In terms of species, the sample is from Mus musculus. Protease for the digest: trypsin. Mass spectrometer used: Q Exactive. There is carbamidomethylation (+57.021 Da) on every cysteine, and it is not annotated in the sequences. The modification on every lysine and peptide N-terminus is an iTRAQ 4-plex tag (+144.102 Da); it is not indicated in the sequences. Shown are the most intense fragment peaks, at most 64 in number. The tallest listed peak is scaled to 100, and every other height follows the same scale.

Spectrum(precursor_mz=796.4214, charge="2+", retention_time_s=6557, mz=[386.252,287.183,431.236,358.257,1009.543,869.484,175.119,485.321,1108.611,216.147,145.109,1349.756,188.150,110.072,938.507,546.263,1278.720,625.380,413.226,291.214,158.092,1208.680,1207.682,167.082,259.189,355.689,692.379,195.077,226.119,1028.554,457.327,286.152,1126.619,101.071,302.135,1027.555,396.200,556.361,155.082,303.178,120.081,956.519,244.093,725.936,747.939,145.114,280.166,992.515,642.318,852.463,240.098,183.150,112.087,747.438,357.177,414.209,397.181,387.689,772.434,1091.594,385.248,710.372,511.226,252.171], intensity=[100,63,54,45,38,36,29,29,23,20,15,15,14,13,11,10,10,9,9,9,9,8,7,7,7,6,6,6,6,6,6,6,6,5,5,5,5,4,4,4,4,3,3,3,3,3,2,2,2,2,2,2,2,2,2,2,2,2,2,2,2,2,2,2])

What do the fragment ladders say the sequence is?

Precursor (2+) at m/z 796.4214: neutral mass 1590.828 Da.

y ladder from the C-terminus, baseline water + proton = 19.018:
y1 175.119: +156.101 = R
y2 303.178: +128.059 = Q
y3 431.236: +128.058 = Q
y4 546.263: +115.027 = D
y6 772.434: +226.171 = tentatively L/I + L/I
y7 869.484: +97.050 = P
Taking the last y ion from MH+ leaves 722.35 = a gap (residues unknown)

Stepping through the b ions from the N-terminus, beginning from a proton (1.007):
b1 216.147: +215.140 = A with the terminal +144.10
b2 287.183: +71.036 = A
b3 386.252: +99.069 = V
b4 485.321: +99.069 = V
b5 556.361: +71.040 = A

Joining the ladders at b 556.361 and y 869.484: 167.00 = S(+79.97)

That gives AAVVAS[Phospho]P<gap 226.171>DQQR; these steps do not settle the rest.

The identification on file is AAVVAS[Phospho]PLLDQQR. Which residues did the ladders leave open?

LL accounts for the 226.171 gap (calc. 226.168).
Total: 1590.825 Da calculated, 1590.828 Da from the precursor.

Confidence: 99%
Peak labels:
immonium Q: 101.071
immonium R-NH3: 112.087
tag ion: 145.109
y1-NH3: 158.092
y1: 175.119
a1: 188.150
b1: 216.147
DQ internal: 244.093
a2: 259.189
y2-NH3: 286.152
b2: 287.183
y2: 303.178
LDQ internal: 357.177
a3: 358.257
b3: 386.252
y3-H2O: 413.226
y3-NH3: 414.209
y3: 431.236
a4: 457.327
b4: 485.321
y4: 546.263
b5: 556.361
b6-H3PO4: 625.380
y5-NH3: 642.318
precursor-H3PO4++: 747.438
precursor-H3PO4++ isotope: 747.939
y6: 772.434
y7-NH3: 852.463
y7: 869.484
y8-H3PO4: 938.507
y9-H3PO4: 1009.543
y10-H3PO4: 1108.611
y11-H3PO4: 1207.682
y11-H3PO4 isotope: 1208.680
y12-H3PO4: 1278.720